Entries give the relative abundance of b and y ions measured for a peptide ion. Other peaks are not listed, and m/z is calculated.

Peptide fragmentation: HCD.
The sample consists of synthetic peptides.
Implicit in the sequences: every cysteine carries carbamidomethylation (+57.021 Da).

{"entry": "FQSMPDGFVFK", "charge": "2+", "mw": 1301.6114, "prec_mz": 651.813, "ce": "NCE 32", "peak_list": {"147.1128": [11, "y1"], "276.1343": [67, "b2"], "294.1812": [24, "y2"], "363.1663": [37, "b3"], "393.2496": [19, "y3"], "405.2133": [13, "y7^2"], "540.3181": [5, "y4"], "597.3395": [36, "y5"], "712.3665": [6, "y6"], "809.4192": [100, "y7"], "940.4597": [17, "y8"], "1027.4917": [71, "y9"], "1155.5503": [1, "y10"]}}

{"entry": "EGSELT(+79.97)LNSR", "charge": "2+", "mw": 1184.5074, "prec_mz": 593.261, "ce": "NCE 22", "peak_list": {"175.1190": [11, "y1"], "187.0713": [6, "b2"], "262.1510": [36, "y2"], "274.1034": [11, "b3"], "376.1939": [99, "y3"], "392.1917": [10, "y6^2"], "403.1460": [16, "b4"], "456.7130": [10, "y7^2"], "489.2780": [46, "y4"], "500.2290": [32, "y8^2"], "516.2300": [21, "b5"], "528.7397": [13, "y9^2"], "670.2920": [100, "y5"], "783.3760": [57, "y6"], "912.4186": [15, "y7"], "999.4507": [11, "y8"]}}

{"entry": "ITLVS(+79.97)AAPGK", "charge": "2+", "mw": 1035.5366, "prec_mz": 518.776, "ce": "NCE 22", "peak_list": {"147.1128": [5, "y1"], "204.1343": [2, "y2"], "215.1390": [100, "b2"], "301.1870": [24, "y3"], "328.2231": [4, "b3"], "372.2242": [8, "y4"], "411.7097": [21, "y8^2"], "427.2915": [4, "b4"], "443.2613": [3, "y5"], "462.2335": [17, "y9^2"], "610.2596": [15, "y6"], "665.3270": [2, "b6"], "709.3280": [15, "y7"], "736.3641": [4, "b7"], "822.4121": [90, "y8"], "890.4383": [2, "b9"], "923.4598": [18, "y9"]}}

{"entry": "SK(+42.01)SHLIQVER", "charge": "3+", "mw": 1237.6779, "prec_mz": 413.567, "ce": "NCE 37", "peak_list": {"175.1190": [96, "y1"], "241.6215": [9, "b4^2"], "258.1448": [28, "b2"], "298.1635": [4, "b5^2"], "304.1616": [30, "y2"], "345.1768": [15, "b3"], "403.2299": [59, "y3"], "447.7614": [14, "y7^2"], "482.2358": [74, "b4"], "491.2774": [4, "y8^2"], "531.2885": [100, "y4"], "576.3302": [3, "y9^2"], "595.3198": [30, "b5"], "644.3726": [98, "y5"], "708.4039": [6, "b6"], "757.4567": [84, "y6"], "894.5156": [7, "y7"], "981.5476": [4, "y8"]}}

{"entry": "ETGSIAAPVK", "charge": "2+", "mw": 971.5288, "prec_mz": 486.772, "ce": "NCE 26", "peak_list": {"147.1128": [11, "y1"], "231.0975": [10, "b2"], "246.1812": [2, "y2"], "299.6998": [5, "y6^2"], "343.2340": [43, "y3"], "414.2711": [35, "y4"], "422.2504": [2, "y9^2"], "485.3082": [100, "y5"], "598.3923": [34, "y6"], "685.4243": [10, "y7"], "742.4457": [47, "y8"], "843.4935": [4, "y9"]}}

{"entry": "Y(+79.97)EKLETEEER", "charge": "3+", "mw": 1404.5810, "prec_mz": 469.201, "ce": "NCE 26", "peak_list": {"175.1190": [16, "y1"], "281.6270": [1, "y4^2"], "304.1616": [35, "y2"], "332.1508": [23, "y5^2"], "372.1542": [5, "b5^2"], "373.0795": [19, "b2"], "422.6780": [5, "b6^2"], "433.2041": [100, "y3"], "501.1745": [42, "b3"], "517.2617": [26, "y8^2"], "562.2467": [71, "y4"], "581.7830": [5, "y9^2"], "614.2585": [43, "b4"], "663.2944": [76, "y5"], "743.3011": [64, "b5"], "792.3370": [8, "y6"], "844.3488": [11, "b6"], "905.4211": [1, "y7"], "973.3914": [3, "b7"]}}

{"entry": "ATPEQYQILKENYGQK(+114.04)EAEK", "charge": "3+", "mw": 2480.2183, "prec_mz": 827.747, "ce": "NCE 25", "peak_list": {"173.0921": [17, "b2"], "690.3093": [3, "b6"], "719.3521": [10, "y11^2"], "775.8941": [7, "y12^2"], "818.4043": [7, "b14^2"], "832.4361": [7, "y13^2"], "896.4654": [10, "y14^2"], "903.4531": [10, "y7"], "977.9971": [21, "y15^2"], "1042.0264": [21, "y16^2"], "1044.5360": [3, "b9"], "1066.5164": [3, "y8"], "1106.5476": [10, "y17^2"], "1155.0741": [100, "y18^2"]}}

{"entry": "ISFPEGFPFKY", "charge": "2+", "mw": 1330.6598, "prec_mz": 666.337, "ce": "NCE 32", "peak_list": {"182.0812": [6, "y1"], "201.1234": [21, "b2"], "310.1761": [23, "y2"], "348.1918": [1, "b3"], "445.2445": [1, "b4"], "457.2445": [3, "y3"], "492.7449": [43, "y8^2"], "554.2973": [63, "y4"], "566.2791": [15, "y9^2"], "631.3086": [1, "b6"], "701.3657": [6, "y5"], "758.3872": [23, "y6"], "778.3770": [2, "b7"], "887.4298": [16, "y7"], "984.4825": [100, "y8"], "1131.5509": [19, "y9"], "1218.5830": [25, "y10"]}}

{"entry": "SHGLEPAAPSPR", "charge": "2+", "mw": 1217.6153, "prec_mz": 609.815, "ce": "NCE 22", "peak_list": {"175.1190": [2, "y1"], "225.0982": [88, "b2"], "282.1197": [16, "b3"], "395.2037": [25, "b4"], "456.2565": [16, "y4"], "524.2463": [84, "b5"], "527.2936": [5, "y5"], "566.2989": [16, "y11^2"], "598.3307": [3, "y6"], "692.3362": [4, "b7"], "695.3835": [100, "y7"], "763.3734": [15, "b8"], "824.4261": [35, "y8"], "937.5101": [11, "y9"], "994.5316": [91, "y10"]}}

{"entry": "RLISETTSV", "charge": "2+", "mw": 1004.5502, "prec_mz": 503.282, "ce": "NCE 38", "peak_list": {"118.0863": [53, "y1"], "205.1183": [89, "y2"], "270.1924": [8, "b2"], "306.1660": [3, "y3"], "350.7030": [2, "b6^2"], "383.2765": [38, "b3"], "470.3085": [38, "b4"], "599.3511": [100, "b5"], "700.3988": [39, "b6"], "801.4465": [27, "b7"], "888.4785": [13, "b8"]}}

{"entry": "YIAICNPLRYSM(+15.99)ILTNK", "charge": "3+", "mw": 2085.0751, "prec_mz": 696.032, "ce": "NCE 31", "peak_list": {"147.1128": [20, "y1"], "261.1557": [42, "y2"], "277.1547": [65, "b2"], "348.1918": [30, "b3"], "362.2034": [30, "y3"], "475.2875": [16, "y4"], "571.3054": [1, "y9^2"], "588.3715": [5, "y5"], "632.8290": [2, "b10^2"], "676.3738": [10, "y11^2"], "733.3952": [9, "y12^2"], "813.4105": [31, "y13^2"], "822.4390": [2, "y7"], "869.9526": [21, "y14^2"], "905.4711": [100, "y15^2"], "962.0132": [8, "y16^2"], "985.5023": [2, "y8"], "1264.6506": [3, "b10"], "1351.7402": [3, "y11"], "1465.7832": [2, "y12"]}}

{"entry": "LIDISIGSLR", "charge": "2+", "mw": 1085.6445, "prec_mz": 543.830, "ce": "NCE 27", "peak_list": {"175.1190": [1, "y1"], "227.1754": [26, "b2"], "342.2024": [31, "b3"], "375.2350": [3, "y3"], "432.2565": [18, "y4"], "455.2864": [3, "b4"], "542.3184": [3, "b5"], "545.3406": [12, "y5"], "632.3726": [46, "y6"], "745.4567": [15, "y7"], "860.4836": [100, "y8"], "973.5677": [5, "y9"]}}

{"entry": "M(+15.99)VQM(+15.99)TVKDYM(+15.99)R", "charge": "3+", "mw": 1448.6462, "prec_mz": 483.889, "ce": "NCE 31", "peak_list": {"175.1190": [69, "y1"], "243.1125": [6, "y3^2"], "247.1111": [31, "b2"], "300.6259": [6, "y4^2"], "322.1544": [11, "y2"], "364.6734": [42, "y5^2"], "375.1697": [17, "b3"], "414.2076": [31, "y6^2"], "464.7315": [36, "y7^2"], "485.2177": [53, "y3"], "538.2492": [64, "y8^2"], "600.2446": [89, "y4"], "602.2784": [100, "y9^2"], "651.8127": [53, "y10^2"], "728.3396": [69, "y5"], "827.4080": [14, "y6"], "928.4557": [19, "y7"], "965.4431": [6, "b8"]}}